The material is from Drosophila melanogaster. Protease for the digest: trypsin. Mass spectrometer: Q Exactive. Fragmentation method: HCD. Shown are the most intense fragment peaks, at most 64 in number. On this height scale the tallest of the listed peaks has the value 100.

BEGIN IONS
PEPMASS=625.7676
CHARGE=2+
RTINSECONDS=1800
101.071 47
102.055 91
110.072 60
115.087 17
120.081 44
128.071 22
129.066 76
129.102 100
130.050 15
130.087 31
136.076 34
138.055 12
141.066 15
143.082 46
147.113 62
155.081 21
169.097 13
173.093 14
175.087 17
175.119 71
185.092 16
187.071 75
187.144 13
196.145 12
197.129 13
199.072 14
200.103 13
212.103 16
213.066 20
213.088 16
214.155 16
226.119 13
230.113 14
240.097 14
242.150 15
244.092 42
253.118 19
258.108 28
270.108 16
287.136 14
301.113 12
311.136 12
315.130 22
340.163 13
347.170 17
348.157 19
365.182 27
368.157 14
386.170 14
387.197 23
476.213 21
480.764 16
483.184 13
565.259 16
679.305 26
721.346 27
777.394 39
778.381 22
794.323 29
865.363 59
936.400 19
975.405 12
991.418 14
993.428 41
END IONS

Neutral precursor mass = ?
1249.521 Da, where the mass equals 2 times (m/z − 1.00728).

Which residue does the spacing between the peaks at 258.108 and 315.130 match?
Measured gap 57.022 versus residue mass 57.021: a match to glycine (G).

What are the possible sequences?
1. AGEGAADNAEW(+31.99)K (very likely)

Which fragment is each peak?
101.071 a2 | 102.055 immonium E | 129.066 b2 | 129.102 y1-18 | 130.087 y1-17 | 147.113 y1 | 200.103 int(GAA) | 230.113 a3 | 240.097 b3-18 | 244.092 int(GEG) | 258.108 b3 | 287.136 a4 | 301.113 int(ADN) | 315.130 b4 | 347.170 y2-18 | 348.157 y2-17 | 365.182 y2 | 368.157 b5-18 | 386.170 b5 | 476.213 y3-18 | 565.259 y4 | 679.305 y5 | 865.363 y7 | 936.400 y8 | 993.428 y9

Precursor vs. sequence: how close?
The theoretical value, m/z 625.7678, yields a relative error of -0.4 ppm.

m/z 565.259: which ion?
The m/z 565.259 peak is y4, meaning the last 4 residues (AEWK), charge 1+.

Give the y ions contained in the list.
y1, y2, y4, y5, y7, y8 and y9.